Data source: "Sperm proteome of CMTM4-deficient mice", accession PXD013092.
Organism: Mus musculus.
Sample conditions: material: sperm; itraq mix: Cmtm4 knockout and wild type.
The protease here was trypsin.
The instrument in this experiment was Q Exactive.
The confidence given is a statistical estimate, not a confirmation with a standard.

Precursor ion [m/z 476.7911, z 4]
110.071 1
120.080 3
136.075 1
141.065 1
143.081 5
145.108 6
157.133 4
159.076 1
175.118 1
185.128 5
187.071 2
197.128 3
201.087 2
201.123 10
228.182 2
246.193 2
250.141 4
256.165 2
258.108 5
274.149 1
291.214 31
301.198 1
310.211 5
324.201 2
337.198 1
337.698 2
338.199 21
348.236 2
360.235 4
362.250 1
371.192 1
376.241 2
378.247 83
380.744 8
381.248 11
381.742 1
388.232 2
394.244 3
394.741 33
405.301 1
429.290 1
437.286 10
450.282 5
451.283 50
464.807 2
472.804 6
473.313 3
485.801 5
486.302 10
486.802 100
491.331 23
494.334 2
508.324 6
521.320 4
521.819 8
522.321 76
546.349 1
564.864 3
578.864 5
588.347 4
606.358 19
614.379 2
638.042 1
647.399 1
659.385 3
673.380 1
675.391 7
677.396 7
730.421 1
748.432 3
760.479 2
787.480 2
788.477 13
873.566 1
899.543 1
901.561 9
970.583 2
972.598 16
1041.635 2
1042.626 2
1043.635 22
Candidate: [iTRAQ4plex]-EK[iTRAQ4plex]EILAAIAADLSK[iTRAQ4plex], 99%
Formula: C77[13C]9H150N19[15N]3O25
Calculated mass: 1903.1355 Da
Precursor error: -0.1 ppm
Share of listed intensity explained: 81%
Backbone bonds with an ion: 13 of 13
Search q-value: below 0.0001
Residues whose order the peaks leave open: none
Interpreted peaks: 486.80: b6^2; 378.25: y2; 522.32: b7^2; 451.28: b5^2; 394.74: b4^2; 291.21: y1; 491.33: y3; 1043.64: b7; 338.20: b3^2; 606.36: y4; 972.60: b6; 788.48: b4; 201.12: int(LS); 901.56: b5; 675.39: b3; 677.40: y5; 145.11: tag ion; 578.86: b8^2; 258.11: int(AAD); 143.08: int(AA); 185.13: int(LA); 588.35: y4-H2O; 360.24: y2-H2O; 157.13: int(LA-CO); 748.43: y6; 659.39: y5-H2O; 187.07: int(AD); 614.38: b9^2; 760.48: a4; 256.17: int(LAA); 647.40: a3; 730.42: y6-H2O; 159.08: int(AD-CO); 873.57: a5; 546.35: b2; 274.15: b1; 371.19: int(IAAD)